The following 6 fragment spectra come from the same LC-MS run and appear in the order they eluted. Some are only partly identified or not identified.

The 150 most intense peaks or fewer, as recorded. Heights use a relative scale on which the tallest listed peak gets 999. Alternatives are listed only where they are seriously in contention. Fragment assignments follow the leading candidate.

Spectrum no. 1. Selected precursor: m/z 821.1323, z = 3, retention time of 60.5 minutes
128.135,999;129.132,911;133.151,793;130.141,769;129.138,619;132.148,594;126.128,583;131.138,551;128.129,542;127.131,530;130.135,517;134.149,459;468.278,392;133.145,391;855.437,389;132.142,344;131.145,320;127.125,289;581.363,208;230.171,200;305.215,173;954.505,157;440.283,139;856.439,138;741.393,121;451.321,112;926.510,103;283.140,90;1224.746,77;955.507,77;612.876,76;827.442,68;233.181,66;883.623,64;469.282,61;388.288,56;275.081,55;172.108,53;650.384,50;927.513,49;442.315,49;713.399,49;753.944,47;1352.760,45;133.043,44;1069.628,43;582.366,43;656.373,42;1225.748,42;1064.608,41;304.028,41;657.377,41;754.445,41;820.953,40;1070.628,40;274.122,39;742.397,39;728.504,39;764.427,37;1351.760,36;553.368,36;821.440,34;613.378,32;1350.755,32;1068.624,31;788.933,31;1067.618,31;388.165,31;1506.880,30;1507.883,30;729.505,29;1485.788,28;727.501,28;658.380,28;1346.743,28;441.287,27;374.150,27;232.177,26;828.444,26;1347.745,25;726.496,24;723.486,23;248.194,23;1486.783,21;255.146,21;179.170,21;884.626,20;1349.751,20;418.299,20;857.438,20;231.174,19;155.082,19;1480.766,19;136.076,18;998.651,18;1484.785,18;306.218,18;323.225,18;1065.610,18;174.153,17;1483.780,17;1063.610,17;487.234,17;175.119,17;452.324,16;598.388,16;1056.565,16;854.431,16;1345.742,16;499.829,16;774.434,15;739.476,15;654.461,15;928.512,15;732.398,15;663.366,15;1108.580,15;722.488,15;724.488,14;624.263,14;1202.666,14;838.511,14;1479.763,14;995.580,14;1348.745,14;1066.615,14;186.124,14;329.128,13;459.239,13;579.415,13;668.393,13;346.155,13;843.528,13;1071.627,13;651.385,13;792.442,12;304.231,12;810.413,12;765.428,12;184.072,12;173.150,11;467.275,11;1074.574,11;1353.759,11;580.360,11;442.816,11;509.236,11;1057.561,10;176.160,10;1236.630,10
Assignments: {"451.321": "y1 +K[+304.2071]", "883.623": "y2 +K[+304.2071]", "442.315": "y2^2", "998.651": "y3 +D", "499.829": "y3^2", "1224.746": "y5 +PE", "612.876": "y5^2", "1506.880": "y8 +PGQ", "753.944": "y8^2", "468.278": "b1 +[+304.2071]-Y", "581.363": "b2 +L", "741.393": "b3 +C[+57.0215]", "855.437": "b4 +N", "954.505": "b5 +V", "1108.580": "b7 +PG", "1236.630": "b8 +Q", "668.393": "y6-NH3^2", "440.283": "a1", "553.368": "a2", "713.399": "a3", "827.442": "a4", "926.510": "a5", "155.082": "int(PG)", "274.122": "int(LC[+57.0215])", "275.081": "int(C[+57.0215]N)", "283.140": "int(PGQ)", "374.150": "int(C[+57.0215]NV)", "388.165": "int(LC[+57.0215]N)", "487.234": "int(LC[+57.0215]NV)", "509.236": "int(PGQPE)", "624.263": "int(PGQPED)", "774.434": "int(PEDK[+304.2071])", "133.043": "C(cam) immonium", "136.076": "Y immonium", "305.215": "whole tag", "126.128": "reporter", "127.125": "reporter", "127.131": "reporter", "128.129": "reporter", "128.135": "reporter", "129.132": "reporter", "129.138": "reporter", "130.135": "reporter", "130.141": "reporter", "131.138": "reporter", "131.145": "reporter", "132.142": "reporter", "132.148": "reporter", "133.145": "reporter", "133.151": "reporter", "134.149": "reporter", "306.218": "whole tag M+1", "441.287": "a1 M+1", "442.816": "y2^2 M+1", "452.324": "y1 M+1", "469.282": "b1 M+1", "582.366": "b2 M+1", "613.378": "y5^2 M+1", "742.397": "b3 M+1", "754.445": "y8^2 M+1", "828.444": "a4 M+1", "856.439": "b4 M+1", "857.438": "b4 M+2", "884.626": "y2 M+1", "927.513": "a5 M+1", "928.512": "a5 M+2", "955.507": "b5 M+1", "1225.748": "y5 M+1", "1507.883": "y8 M+1"}
Best candidate: [+304.2071]-YLC[+57.0215]NVPGQPEDK[+304.2071]K[+304.2071] selected as M+1
Confidence in the match: 99%
Lower-ranked matches: none
Calculated monoisotopic mass: 2459.3664 Da

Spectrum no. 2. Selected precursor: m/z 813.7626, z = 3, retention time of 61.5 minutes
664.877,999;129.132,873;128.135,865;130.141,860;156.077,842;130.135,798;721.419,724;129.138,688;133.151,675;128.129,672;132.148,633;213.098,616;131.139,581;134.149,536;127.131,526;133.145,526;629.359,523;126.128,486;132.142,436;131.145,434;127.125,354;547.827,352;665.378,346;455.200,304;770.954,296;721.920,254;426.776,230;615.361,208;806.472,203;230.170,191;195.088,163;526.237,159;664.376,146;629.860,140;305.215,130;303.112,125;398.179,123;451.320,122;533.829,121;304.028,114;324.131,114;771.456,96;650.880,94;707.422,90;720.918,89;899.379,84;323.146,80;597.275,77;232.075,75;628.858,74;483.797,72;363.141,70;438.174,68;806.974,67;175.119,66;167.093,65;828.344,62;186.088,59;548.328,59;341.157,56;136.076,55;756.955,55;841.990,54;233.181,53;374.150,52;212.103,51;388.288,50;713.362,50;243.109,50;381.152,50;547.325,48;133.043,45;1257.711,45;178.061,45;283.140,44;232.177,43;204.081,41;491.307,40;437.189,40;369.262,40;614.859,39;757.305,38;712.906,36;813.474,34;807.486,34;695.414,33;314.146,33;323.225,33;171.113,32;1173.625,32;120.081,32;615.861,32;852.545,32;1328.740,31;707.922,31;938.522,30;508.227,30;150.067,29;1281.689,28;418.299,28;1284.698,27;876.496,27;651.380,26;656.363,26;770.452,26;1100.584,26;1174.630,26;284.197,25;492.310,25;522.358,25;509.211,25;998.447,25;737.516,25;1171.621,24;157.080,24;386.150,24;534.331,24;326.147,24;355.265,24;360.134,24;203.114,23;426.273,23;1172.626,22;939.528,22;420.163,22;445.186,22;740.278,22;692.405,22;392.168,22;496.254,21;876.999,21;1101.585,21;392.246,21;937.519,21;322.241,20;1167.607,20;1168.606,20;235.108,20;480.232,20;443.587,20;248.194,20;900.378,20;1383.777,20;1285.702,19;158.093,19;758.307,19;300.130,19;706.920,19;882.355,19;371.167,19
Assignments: {"156.077": "y1 +H", "213.098": "y2 +G", "341.157": "y3 +Q", "398.179": "y4 +G", "455.200": "y5 +G", "526.237": "y6 +A", "597.275": "y7 +A", "757.305": "y8 +C[+57.0215]", "828.344": "y9 +A", "899.379": "y10 +A", "998.447": "y11 +V", "737.516": "b1 +[+304.2071]-K[+304.2071]", "369.262": "b1^2", "852.545": "b2 +D", "426.776": "b2^2", "483.797": "b4^2 +GG", "547.827": "b5^2 +Q", "1257.711": "b6 +Y", "629.359": "b6^2", "1328.740": "b7 +A", "664.877": "b7^2", "721.419": "b8^2 +L", "770.954": "b9^2 +V", "806.472": "b10^2 +A", "841.990": "b11^2 +A", "195.088": "y2-H2O", "323.146": "y3-H2O", "324.131": "y3-NH3", "381.152": "y4-NH3", "438.174": "y5-NH3", "509.211": "y6-NH3", "740.278": "y8-NH3", "882.355": "y10-NH3", "656.363": "b7-NH3^2", "712.906": "b8-NH3^2", "158.093": "int(GQ-CO)", "171.113": "int(VA)", "186.088": "int(GQ)", "204.081": "int(AC[+57.0215]-CO)", "232.075": "int(AC[+57.0215])", "235.108": "int(YA)", "243.109": "int(GGQ)", "284.197": "int(ALV)", "300.130": "int(GGQG)", "303.112": "int(AAC[+57.0215])", "314.146": "int(AGGQ)", "360.134": "int(C[+57.0215]AAG)", "374.150": "int(AAC[+57.0215]A)", "133.043": "C(cam) immonium", "136.076": "Y immonium", "305.215": "whole tag", "126.128": "reporter", "127.125": "reporter", "127.131": "reporter", "128.129": "reporter", "128.135": "reporter", "129.132": "reporter", "129.138": "reporter", "130.135": "reporter", "130.141": "reporter", "131.139": "reporter", "131.145": "reporter", "132.142": "reporter", "132.148": "reporter", "133.145": "reporter", "133.151": "reporter", "134.149": "reporter", "157.080": "y1 M+1", "548.328": "b5^2 M+1", "629.860": "b6^2 M+1", "665.378": "b7^2 M+1", "721.920": "b8^2 M+1", "758.307": "y8 M+1", "771.456": "b9^2 M+1", "806.974": "b10^2 M+1", "900.378": "y10 M+1"}
Best candidate: [+304.2071]-K[+304.2071]DGGQYALVAAC[+57.0215]AAGGQGH
Confidence in the match: 99%
Lower-ranked matches: none
Calculated monoisotopic mass: 2438.2622 Da

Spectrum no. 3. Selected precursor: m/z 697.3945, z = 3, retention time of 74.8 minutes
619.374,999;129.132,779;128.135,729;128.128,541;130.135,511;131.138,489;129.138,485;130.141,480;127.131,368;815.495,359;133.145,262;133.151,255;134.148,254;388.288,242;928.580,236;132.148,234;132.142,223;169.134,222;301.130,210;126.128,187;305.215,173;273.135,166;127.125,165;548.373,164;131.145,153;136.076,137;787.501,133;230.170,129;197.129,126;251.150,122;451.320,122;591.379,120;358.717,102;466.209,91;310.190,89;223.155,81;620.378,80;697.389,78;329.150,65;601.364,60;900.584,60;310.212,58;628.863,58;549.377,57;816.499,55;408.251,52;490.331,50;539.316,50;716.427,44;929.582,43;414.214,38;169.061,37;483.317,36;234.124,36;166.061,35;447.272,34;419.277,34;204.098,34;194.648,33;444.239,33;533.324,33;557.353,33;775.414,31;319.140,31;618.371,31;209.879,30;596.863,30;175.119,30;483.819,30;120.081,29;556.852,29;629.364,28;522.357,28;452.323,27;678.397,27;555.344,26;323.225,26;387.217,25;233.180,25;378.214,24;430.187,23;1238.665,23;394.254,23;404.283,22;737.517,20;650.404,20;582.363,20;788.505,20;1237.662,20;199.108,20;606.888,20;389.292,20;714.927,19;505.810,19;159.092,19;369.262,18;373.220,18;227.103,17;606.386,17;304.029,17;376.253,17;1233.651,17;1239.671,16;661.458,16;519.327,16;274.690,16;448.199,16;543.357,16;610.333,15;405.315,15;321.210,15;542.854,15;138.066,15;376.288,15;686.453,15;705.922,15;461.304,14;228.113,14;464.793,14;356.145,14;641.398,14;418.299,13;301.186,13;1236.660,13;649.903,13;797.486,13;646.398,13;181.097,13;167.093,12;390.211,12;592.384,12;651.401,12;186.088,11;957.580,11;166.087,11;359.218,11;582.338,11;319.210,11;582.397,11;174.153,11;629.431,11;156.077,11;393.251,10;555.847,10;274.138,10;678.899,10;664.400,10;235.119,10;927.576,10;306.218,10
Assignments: no assignments
Best candidate: unassigned

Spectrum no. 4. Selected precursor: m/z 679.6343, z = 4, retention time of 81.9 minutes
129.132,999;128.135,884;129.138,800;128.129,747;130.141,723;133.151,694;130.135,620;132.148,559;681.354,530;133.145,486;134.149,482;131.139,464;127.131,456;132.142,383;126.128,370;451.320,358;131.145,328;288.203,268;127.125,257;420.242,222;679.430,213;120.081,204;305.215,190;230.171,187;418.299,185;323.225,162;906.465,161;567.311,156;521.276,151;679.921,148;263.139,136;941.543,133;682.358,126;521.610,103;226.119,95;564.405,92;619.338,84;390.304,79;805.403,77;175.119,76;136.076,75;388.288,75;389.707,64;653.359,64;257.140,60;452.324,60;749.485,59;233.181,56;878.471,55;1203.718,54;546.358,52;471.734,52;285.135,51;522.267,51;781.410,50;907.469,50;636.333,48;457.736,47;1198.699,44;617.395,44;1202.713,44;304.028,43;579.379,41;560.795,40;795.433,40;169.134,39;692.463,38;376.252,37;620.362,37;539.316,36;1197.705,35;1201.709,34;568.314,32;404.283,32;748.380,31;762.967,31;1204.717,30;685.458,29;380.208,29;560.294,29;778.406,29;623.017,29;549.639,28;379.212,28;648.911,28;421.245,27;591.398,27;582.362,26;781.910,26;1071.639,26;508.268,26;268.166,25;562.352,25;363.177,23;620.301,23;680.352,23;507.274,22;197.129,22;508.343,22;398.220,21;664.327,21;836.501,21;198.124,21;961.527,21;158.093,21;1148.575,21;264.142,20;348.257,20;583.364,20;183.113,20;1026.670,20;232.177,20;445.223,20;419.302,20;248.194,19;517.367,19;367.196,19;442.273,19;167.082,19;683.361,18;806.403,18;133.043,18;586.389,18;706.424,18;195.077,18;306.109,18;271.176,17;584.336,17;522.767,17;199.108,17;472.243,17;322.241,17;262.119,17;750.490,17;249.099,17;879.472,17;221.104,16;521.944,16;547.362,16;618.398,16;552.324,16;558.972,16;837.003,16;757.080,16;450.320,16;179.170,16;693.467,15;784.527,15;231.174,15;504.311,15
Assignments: {"451.320": "y1 +K[+304.2071]", "564.405": "y2 +L", "692.463": "y3 +Q", "749.485": "y4 +G", "591.398": "y5^2 +K[+304.2071]", "648.911": "y6^2 +D", "706.424": "y7^2 +D", "762.967": "y8^2 +L", "836.501": "y9^2 +F", "420.242": "b1 +[+304.2071]-D", "567.311": "b2 +F", "681.354": "b3 +N", "778.406": "b4 +P", "906.465": "b5 +Q", "522.267": "b6^2 +H", "664.327": "b3-NH3", "539.316": "a2", "653.359": "a3", "878.471": "a5", "363.177": "int(PQH)", "398.220": "int(HFL)", "120.081": "F immonium", "305.215": "whole tag", "126.128": "reporter", "127.125": "reporter", "127.131": "reporter", "128.129": "reporter", "128.135": "reporter", "129.132": "reporter", "129.138": "reporter", "130.135": "reporter", "130.141": "reporter", "131.139": "reporter", "131.145": "reporter", "132.142": "reporter", "132.148": "reporter", "133.145": "reporter", "133.151": "reporter", "134.149": "reporter", "421.245": "b1 M+1", "452.324": "y1 M+1", "522.767": "b6^2 M+1", "568.314": "b2 M+1", "682.358": "b3 M+1", "683.361": "b3 M+2", "693.467": "y3 M+1", "750.490": "y4 M+1", "837.003": "y9^2 M+1", "879.472": "a5 M+1", "907.469": "b5 M+1"}
Best candidate: [+304.2071]-DFNPQHFLDDK[+304.2071]GQLK[+304.2071] selected as M+1
Confidence in the match: 99%
Lower-ranked matches: none
Calculated monoisotopic mass: 2713.5009 Da

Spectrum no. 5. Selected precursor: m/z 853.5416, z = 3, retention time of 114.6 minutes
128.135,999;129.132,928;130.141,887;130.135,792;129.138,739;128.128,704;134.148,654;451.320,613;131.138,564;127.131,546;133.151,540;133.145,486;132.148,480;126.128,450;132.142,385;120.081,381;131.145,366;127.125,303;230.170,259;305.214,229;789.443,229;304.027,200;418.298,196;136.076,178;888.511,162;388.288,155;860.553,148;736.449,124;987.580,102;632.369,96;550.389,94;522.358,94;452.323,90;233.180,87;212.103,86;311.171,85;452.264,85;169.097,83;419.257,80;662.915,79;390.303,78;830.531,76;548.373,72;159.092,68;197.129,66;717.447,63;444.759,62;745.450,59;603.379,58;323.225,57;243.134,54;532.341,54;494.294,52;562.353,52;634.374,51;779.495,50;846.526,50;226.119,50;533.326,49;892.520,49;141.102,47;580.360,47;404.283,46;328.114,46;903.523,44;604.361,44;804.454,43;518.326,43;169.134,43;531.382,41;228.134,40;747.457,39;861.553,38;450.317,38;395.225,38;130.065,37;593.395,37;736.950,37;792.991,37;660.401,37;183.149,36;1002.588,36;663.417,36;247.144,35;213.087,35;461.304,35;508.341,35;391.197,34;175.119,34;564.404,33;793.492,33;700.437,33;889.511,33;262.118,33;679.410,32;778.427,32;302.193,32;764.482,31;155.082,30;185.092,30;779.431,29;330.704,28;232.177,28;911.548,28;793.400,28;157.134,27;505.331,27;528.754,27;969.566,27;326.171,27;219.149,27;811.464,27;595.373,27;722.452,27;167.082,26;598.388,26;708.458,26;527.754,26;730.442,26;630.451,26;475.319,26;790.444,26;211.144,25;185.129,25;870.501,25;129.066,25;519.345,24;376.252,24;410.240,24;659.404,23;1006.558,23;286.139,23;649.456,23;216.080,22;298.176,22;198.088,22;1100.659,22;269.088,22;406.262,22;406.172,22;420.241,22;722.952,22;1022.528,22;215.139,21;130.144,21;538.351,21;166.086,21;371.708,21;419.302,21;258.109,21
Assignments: {"451.320": "y1 +K[+304.2071]", "550.389": "y2 +V", "649.456": "y3 +V", "860.553": "y5 +PN", "419.257": "b1 +[+304.2071]-N", "518.326": "b2 +V", "632.369": "b3 +N", "745.450": "b4 +I", "892.520": "b5 +F", "662.915": "b6^2 +K[+304.2071]", "736.449": "b7^2 +F", "792.991": "b8^2 +I", "311.171": "int(PNV)", "410.240": "int(PNVV)", "120.081": "F immonium", "305.214": "whole tag", "126.128": "reporter", "127.125": "reporter", "127.131": "reporter", "128.128": "reporter", "128.135": "reporter", "129.132": "reporter", "129.138": "reporter", "130.135": "reporter", "130.141": "reporter", "130.144": "reporter", "131.138": "reporter", "131.145": "reporter", "132.142": "reporter", "132.148": "reporter", "133.145": "reporter", "133.151": "reporter", "134.148": "reporter", "452.323": "y1 M+1", "663.417": "b6^2 M+1", "736.950": "b7^2 M+1", "793.492": "b8^2 M+1", "861.553": "y5 M+1"}
Best candidate: [+304.2071]-NVNIFK[+304.2071]FIIPNVVK[+304.2071] selected as M+1
Confidence in the match: 99%
Lower-ranked matches: none
Calculated monoisotopic mass: 2556.5977 Da

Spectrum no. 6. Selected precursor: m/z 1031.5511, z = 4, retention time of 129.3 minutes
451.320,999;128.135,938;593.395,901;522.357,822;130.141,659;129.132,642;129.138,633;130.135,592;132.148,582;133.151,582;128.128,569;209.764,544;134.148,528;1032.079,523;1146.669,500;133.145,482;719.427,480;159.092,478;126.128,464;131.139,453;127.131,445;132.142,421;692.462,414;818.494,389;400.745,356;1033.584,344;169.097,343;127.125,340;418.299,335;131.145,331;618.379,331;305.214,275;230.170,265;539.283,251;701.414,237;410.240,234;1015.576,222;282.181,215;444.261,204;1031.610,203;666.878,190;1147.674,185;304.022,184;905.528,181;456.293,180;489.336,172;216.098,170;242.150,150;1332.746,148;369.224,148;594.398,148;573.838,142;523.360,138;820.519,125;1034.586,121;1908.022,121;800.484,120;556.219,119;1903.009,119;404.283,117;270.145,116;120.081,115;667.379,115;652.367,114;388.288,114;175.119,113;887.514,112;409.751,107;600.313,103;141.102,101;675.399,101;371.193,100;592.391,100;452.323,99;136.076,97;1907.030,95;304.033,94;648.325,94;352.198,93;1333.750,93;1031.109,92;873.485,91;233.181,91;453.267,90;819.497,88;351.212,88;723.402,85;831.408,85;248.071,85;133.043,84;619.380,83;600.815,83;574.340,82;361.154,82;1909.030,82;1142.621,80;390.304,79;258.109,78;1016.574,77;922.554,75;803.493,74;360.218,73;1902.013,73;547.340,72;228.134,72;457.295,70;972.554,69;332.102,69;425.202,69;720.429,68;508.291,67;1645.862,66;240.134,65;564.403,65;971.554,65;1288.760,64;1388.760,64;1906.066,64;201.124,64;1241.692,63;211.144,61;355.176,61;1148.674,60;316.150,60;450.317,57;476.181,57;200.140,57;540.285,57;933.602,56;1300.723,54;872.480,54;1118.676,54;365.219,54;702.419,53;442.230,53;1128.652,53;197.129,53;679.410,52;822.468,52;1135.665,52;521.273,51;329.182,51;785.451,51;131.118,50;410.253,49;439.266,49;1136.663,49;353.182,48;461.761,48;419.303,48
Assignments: {"451.320": "y1 +K[+304.2071]", "522.357": "y2 +A", "593.395": "y3 +A", "692.462": "y4 +V", "820.519": "y5 +Q", "933.602": "y6 +L", "1135.665": "y8 +SD", "418.299": "b1 +[+304.2071]-L", "489.336": "b2 +A", "618.379": "b3 +E", "719.427": "b4 +T", "818.494": "b5 +V", "905.528": "b6 +S", "1033.584": "b7 +Q", "1146.669": "b8 +L", "1332.746": "b9 +W", "803.493": "y5-NH3", "701.414": "b4-H2O", "800.484": "b5-H2O", "887.514": "b6-H2O", "1015.576": "b7-H2O", "1128.652": "b8-H2O", "390.304": "a1", "1118.676": "a8", "141.102": "int(PA-CO)", "169.097": "int(PA)", "200.140": "int(NL-CO)", "201.124": "int(TV)", "216.098": "int(SQ)", "228.134": "int(NL)", "242.150": "int(QL)", "248.071": "int(SC[+57.0215])", "258.109": "int(QE)", "282.181": "int(PAL)", "316.150": "int(LSD)", "329.182": "int(SQL)", "332.102": "int(C[+57.0215]GN)", "353.182": "int(LQE-H2O)", "355.176": "int(WPA)", "361.154": "int(LSC[+57.0215])", "371.193": "int(LQE)", "410.240": "int(PALQ)", "442.230": "int(ALQE)", "476.181": "int(C[+57.0215]LSD)", "539.283": "int(PALQE)", "652.367": "int(PALQEL)", "133.043": "C(cam) immonium", "159.092": "W immonium", "305.214": "whole tag", "126.128": "reporter", "127.125": "reporter", "127.131": "reporter", "128.128": "reporter", "128.135": "reporter", "129.132": "reporter", "129.138": "reporter", "130.135": "reporter", "130.141": "reporter", "131.139": "reporter", "131.145": "reporter", "132.142": "reporter", "132.148": "reporter", "133.145": "reporter", "133.151": "reporter", "134.148": "reporter", "419.303": "b1 M+1", "452.323": "y1 M+1", "523.360": "y2 M+1", "540.285": "int(PALQE) M+1", "594.398": "y3 M+1", "619.380": "b3 M+1", "702.419": "b4-H2O M+1", "720.429": "b4 M+1", "819.497": "b5 M+1", "1016.574": "b7-H2O M+1", "1034.586": "b7 M+1", "1136.663": "y8 M+1", "1147.674": "b8 M+1", "1148.674": "b8 M+2", "1333.750": "b9 M+1"}
Best candidate: [+304.2071]-LAETVSQLWPALQELAQC[+57.0215]GNLSC[+57.0215]LSDLQVAAK[+304.2071] selected as M+1
Confidence in the match: 60%
Lower-ranked matches: [+304.2071]-LAETVSQLWPALQELAQC[+57.0215]GN[+0.9840]LSC[+57.0215]LSDLQVAAK[+304.2071], 20%; [+304.2071]-LAETVSQLWPALQ[+0.9840]ELAQC[+57.0215]GNLSC[+57.0215]LSDLQVAAK[+304.2071], 5%; [+304.2071]-LAETVSQLWPALQELAQ[+0.9840]C[+57.0215]GNLSC[+57.0215]LSDLQVAAK[+304.2071], 5%
The 1 Da shift has two readings: isotope or deamidation.

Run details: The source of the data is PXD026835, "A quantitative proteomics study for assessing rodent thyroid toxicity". Sample from Rattus norvegicus. Male Wistar rats were fed the direct thyroid toxicant propylthiouracil or the indirect toxicant phenytoin at two doses for 2 or 4 weeks, or 4 weeks plus 2 weeks recovery, with vehicle-diet controls, to study thyroid toxicity by multi-omics. Liver and thyroid proteomes were measured in TMTpro 16-plex mixes, each combining treatment groups, controls and a pooled reference. The runs here are the two fractions of one liver TMT mix. Conditions of this sample: strain: Wistar (RjHan:WI), male; material: liver; fraction: 1. Digestion of the proteins employed trypsin. Measured on Q Exactive HF (HCD).